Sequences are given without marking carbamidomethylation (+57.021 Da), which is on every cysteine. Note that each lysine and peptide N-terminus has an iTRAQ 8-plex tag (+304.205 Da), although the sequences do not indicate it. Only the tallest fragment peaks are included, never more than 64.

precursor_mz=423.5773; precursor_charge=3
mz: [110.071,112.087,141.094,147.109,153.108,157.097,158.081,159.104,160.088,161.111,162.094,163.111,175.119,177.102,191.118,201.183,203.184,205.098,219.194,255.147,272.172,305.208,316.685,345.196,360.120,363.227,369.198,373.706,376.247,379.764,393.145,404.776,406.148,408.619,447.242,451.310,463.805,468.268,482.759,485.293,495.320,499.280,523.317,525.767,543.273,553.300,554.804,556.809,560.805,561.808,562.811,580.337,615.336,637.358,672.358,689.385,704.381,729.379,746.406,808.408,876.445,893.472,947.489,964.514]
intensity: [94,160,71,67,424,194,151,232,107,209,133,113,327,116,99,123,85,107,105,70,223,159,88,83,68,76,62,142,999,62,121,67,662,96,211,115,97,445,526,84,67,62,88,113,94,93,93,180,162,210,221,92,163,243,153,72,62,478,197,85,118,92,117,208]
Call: AFGGFGRPR
ID confidence: 99%
Mods: only the fixed ones
Formula: C51[13C]7H89N18[15N]O13
Calculated monoisotopic mass: 1267.7092 Da
Precursor error: +0.7 ppm
Intensity explained: 45%
Bond coverage: 7 of 8
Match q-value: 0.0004
Protein match: Uncharacterized protein (PTTT1_LOCUS17080, A0A8J9T135)
Observed mass: 1267.710 Da
Stretches of unproven order: G6-R7
Labelled peaks: [(175.119, "y1"), (272.172, "y2"), (485.293, "y4"), (316.685, "y5++"), (689.385, "y6"), (345.196, "y6++"), (746.406, "y7"), (373.706, "y7++"), (893.472, "y8"), (447.242, "y8++"), (376.247, "b1"), (523.317, "b2"), (580.337, "b3"), (637.358, "b4"), (499.280, "b7++"), (255.147, "y2-NH3"), (468.268, "y4-NH3"), (615.336, "y5-NH3"), (672.358, "y6-NH3"), (729.379, "y7-NH3"), (876.445, "y8-NH3"), (495.320, "a2"), (177.102, "FG-CO internal"), (205.098, "FG internal"), (112.087, "immonium R-NH3")]

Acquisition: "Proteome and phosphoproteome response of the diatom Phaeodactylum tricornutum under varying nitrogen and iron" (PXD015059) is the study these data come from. Species sampled: Phaeodactylum tricornutum. The sample: material: cells. Digestion: trypsin. The instrument used was LTQ Orbitrap Velos.